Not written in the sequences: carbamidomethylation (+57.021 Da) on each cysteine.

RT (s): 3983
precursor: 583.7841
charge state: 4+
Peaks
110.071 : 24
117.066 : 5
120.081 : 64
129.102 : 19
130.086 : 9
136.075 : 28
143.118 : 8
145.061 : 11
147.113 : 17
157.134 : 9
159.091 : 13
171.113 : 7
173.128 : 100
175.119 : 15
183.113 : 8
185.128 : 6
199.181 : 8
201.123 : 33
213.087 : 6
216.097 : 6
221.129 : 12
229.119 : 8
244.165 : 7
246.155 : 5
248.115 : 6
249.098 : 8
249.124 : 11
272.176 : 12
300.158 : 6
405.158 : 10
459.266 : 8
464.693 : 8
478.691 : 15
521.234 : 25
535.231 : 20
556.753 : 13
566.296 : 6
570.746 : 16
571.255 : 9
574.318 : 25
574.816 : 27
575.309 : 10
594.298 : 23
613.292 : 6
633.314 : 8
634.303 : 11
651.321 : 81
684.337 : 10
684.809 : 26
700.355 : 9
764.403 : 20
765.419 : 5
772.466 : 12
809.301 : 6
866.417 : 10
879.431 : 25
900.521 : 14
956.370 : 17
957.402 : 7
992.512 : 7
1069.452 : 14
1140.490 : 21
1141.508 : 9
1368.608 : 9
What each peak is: 175.119 -> y1, 594.298 -> y5, 651.321 -> y6, 764.403 -> y7, 879.431 -> y8, 992.512 -> y9, 201.123 -> b2, 633.314 -> y6-H2O, 183.113 -> b2-H2O, 173.128 -> a2, 143.118 -> int(LG-CO), 157.134 -> int(LA-CO), 171.113 -> int(LG), 185.128 -> int(LA), 213.087 -> int(PD), 216.097 -> int(TN), 229.119 -> int(LD), 300.158 -> int(ALD), 110.071 -> imm. H, 120.081 -> imm. F
Call: SIPDGTEHGDFLALDLGGTNFR
Est. probability: 0.90
Other contenders: none
Formula: C102H154N28O35
Monoisotopic mass: 2331.1131 Da
Precursor mass error: -2.5 ppm
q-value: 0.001
Protein match: Hexokinase-1 (Hk1, P17710)
Protein positions: 574-595
Taxon: Mus musculus
Neutral mass: 2331.107 Da
Residues whose order the peaks leave open: S1-I2, P3-A13, G18-F21

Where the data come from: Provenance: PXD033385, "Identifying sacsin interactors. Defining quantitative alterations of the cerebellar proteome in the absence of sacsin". Species in the dataset: Homo sapiens and Mus musculus. The sample: strain: C57BL/6; material: cerebellum; genotype: wild type; extract: whole tissue lysate (8 M urea); method: Orbitrap Exploris 480. Proteolysis was carried out with trypsin. MS2 fragmentation method: HCD.